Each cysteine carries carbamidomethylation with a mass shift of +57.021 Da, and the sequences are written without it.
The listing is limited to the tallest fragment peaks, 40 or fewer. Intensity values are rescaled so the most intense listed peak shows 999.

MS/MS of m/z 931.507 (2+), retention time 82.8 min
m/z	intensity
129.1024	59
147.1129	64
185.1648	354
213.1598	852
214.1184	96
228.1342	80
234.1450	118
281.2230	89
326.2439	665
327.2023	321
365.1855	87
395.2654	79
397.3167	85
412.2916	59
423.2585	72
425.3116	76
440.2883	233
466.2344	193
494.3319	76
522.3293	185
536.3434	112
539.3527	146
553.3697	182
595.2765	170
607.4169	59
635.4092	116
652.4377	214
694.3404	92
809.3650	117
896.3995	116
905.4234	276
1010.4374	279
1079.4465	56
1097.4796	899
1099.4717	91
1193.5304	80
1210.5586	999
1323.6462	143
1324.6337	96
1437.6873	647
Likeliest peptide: VLLVNLISNSDVETMSK (confidence 90%)
PTMs: none
Molecular formula: C80H140N20O28S
Monoisotopic mass: 1860.9867 Da
Backbone bonds with an ion: 15 of 16
Neutral mass: 1860.999 Da
Order not fixed by the main ion series: V1-L2
Peak identities:
1210.5586 → y11
1097.4796 → y10
213.1598 → b2
326.2439 → b3
1437.6873 → y13
185.1648 → a2
327.2023 → int. LVN
1010.4374 → y9
440.2883 → int. LLVN
652.4377 → b6
466.2344 → y4
522.3293 → b5-NH3
595.2765 → y5
539.3527 → b5
1323.6462 → y12
234.1450 → y2
809.3650 → y7
635.4092 → b6-NH3
896.3995 → y8
214.1184 → int. VN
694.3404 → y6
365.1855 → y3
397.3167 → a4
1193.5304 → y11-NH3
228.1342 → int. NL
425.3116 → b4
147.1129 → y1
129.1024 → y1-H2O

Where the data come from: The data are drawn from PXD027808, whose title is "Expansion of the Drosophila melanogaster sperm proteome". The sample analysed here came from Drosophila melanogaster. Experimental condition: strain: w1118; material: sperm from seminal vesicles; time: 7 days old; medium: cornmeal medium. Protein digestion was performed with trypsin. Note that the instrument was Q Exactive.